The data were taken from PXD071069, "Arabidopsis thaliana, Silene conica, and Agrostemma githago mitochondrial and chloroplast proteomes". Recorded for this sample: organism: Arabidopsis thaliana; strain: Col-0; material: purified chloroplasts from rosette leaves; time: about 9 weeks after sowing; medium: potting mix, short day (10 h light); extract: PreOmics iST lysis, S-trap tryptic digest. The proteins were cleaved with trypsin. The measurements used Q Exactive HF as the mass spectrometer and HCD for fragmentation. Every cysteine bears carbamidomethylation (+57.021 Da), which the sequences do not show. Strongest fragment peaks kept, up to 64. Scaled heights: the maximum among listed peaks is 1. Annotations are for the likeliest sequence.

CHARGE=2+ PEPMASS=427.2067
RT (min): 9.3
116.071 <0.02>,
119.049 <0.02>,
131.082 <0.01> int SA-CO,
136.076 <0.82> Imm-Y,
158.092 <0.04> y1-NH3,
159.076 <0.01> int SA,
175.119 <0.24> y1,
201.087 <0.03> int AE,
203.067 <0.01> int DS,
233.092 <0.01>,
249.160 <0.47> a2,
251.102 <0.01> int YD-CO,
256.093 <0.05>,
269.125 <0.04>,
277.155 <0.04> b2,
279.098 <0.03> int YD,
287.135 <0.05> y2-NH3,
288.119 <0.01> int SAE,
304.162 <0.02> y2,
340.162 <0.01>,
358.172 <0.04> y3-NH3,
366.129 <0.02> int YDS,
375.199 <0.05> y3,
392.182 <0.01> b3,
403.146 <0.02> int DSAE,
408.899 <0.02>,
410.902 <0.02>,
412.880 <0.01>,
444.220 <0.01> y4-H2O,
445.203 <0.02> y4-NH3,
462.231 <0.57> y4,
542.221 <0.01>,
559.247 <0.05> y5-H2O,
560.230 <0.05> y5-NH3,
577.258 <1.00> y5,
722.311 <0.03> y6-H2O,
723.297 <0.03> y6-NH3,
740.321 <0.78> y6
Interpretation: IYDSAER
Chance of being right: 99%
Elemental formula: C36H56N10O14
Measured neutral mass: 852.399 Da